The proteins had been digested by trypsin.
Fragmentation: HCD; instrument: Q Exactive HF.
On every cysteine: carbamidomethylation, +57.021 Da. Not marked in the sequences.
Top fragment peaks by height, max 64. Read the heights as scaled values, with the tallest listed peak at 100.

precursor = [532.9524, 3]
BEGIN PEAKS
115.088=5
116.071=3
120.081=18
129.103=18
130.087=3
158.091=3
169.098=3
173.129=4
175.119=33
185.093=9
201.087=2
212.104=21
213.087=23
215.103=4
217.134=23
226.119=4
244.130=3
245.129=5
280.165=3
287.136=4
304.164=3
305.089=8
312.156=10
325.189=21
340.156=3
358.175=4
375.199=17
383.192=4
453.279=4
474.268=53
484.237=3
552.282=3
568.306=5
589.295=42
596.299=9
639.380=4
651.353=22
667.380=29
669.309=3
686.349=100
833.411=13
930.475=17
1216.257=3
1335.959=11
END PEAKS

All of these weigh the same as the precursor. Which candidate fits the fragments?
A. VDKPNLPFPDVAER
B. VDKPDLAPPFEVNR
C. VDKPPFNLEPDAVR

The peptide is VDKPNLPFPDVAER (A). Matched ions (b and y): 10 for A, 2 for B and 3 for C.

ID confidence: 0.99
Annotated peaks: [(175.119, "y1"), (304.164, "y2"), (375.199, "y3"), (474.268, "y4"), (589.295, "y5"), (686.349, "y6"), (833.411, "y7"), (930.475, "y8"), (215.103, "b2"), (667.380, "b6"), (158.091, "y1-NH3"), (287.136, "y2-NH3"), (358.175, "y3-NH3"), (325.189, "b3-H2O"), (639.380, "a6"), (185.093, "int PD-CO"), (201.087, "int AE"), (212.104, "int PN"), (213.087, "int PD"), (217.134, "int PF-CO"), (244.130, "int DK"), (245.129, "int PF"), (312.156, "int PDV"), (383.192, "int PDVA"), (120.081, "imm(F)")]